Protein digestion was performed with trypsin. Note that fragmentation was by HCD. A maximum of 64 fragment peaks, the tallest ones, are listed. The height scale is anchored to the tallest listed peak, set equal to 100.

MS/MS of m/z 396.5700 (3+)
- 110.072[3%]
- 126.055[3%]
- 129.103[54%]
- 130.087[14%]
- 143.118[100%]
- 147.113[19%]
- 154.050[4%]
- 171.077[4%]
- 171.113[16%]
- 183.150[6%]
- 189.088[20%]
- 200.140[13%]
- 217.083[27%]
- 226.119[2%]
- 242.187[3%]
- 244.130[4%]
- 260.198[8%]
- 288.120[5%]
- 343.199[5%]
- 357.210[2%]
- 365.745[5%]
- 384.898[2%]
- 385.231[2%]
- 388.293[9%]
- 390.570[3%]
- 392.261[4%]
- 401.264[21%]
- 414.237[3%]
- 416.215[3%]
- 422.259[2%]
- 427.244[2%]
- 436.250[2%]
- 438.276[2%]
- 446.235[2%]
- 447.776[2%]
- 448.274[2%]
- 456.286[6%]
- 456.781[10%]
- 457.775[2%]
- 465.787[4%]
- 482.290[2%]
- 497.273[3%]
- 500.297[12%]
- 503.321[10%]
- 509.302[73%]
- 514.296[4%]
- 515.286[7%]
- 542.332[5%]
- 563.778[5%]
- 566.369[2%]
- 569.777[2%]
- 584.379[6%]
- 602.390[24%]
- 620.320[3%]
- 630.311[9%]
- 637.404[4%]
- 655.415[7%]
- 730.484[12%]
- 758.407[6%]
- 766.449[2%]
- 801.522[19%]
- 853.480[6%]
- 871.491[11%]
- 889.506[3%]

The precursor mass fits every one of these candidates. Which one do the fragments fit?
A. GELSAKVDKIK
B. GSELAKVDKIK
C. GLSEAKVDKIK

It's C: GLSEAKVDKIK. Matched b and y ions per candidate: 10 for A, 10 for B and 13 for C.

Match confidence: 90%
Annotation: 143.118 (a2), 509.302 (y9^2), 129.103 (y1-18), 217.083 (internal-SE), 602.390 (y5), 401.264 (y7^2), 189.088 (internal-SE-28), 801.522 (y7), 147.113 (y1), 171.113 (b2), 130.087 (y1-17), 200.140 (internal-AK), 500.297 (y9-18^2), 730.484 (y6), 503.321 (y4), 456.781 (y8-18^2), 388.293 (y3), 260.198 (y2), 456.286 (internal-VDKI), 584.379 (y5-18), 288.120 (internal-SEA), 343.199 (b7^2), 365.745 (y6^2), 465.787 (y8^2), 392.261 (y7-18^2), 244.130 (internal-DK), 416.215 (internal-SEAK), 414.237 (internal-AKVD), 242.187 (y2-18), 390.570 (precursor-18^3)